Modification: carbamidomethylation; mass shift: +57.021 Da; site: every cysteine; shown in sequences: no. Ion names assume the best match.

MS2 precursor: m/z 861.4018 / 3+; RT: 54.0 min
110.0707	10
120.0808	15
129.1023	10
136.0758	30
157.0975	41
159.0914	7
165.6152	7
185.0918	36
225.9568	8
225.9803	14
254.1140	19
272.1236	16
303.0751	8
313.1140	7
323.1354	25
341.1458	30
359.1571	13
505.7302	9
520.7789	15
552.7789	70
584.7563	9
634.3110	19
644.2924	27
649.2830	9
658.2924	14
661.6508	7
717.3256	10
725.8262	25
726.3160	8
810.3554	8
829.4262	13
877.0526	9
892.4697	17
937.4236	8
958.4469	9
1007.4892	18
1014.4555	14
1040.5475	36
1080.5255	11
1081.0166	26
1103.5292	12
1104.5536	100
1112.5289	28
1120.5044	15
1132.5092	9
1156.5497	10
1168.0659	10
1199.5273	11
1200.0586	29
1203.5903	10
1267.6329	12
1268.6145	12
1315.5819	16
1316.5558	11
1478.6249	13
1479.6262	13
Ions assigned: {"892.47": "y7", "1007.49": "y8 +N[Deamidated]", "1104.55": "y9 +P", "552.78": "y9++", "1267.63": "y10 +Y", "634.31": "y10++", "1014.46": "y17++", "1112.53": "y19++ +PV", "185.09": "b2 +SP", "272.12": "b3 +S", "359.16": "b4 +S", "505.73": "b10++", "584.76": "b12++ +TG", "1315.58": "b13 +F", "658.29": "b13++", "1478.62": "b14 +Y", "1040.55": "y9-CH4SO", "520.78": "y9-CH4SO++", "1080.53": "y19-CH4SO++", "1103.53": "y19-H2O++", "254.11": "b3-H2O", "341.15": "b4-H2O", "649.28": "b13-H2O++", "157.10": "a2", "110.07": "imm. H", "120.08": "imm. F", "136.08": "imm. Y", "159.09": "imm. W", "1479.63": "b14 13C"}
Candidate: SPSSPVSCHATGFYPN[Deamidated]SAM[Oxidation]LLWR
Certainty: very likely, 85%
Other candidates: none of these - long shot, 15%
PTMs: deamidation on N16 and oxidation on M19; Chemical formula: C114H168N30O35S2; Calculated mass: 2581.1730 Da; Backbone bonds with an ion: 10 of 22; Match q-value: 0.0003; Measured neutral mass: 2581.184 Da; Order taken from the database: S1-P2, P5-V6, S7-A10, T11-G12, S17-R23

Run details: Taxonomy: Scophthalmus maximus. Sample details: material: liver lipid droplets; time: 48 hours post-injection; treatment: PBS injection (control). Enzyme: trypsin. The measurements used Q Exactive HF as the mass spectrometer and HCD for fragmentation.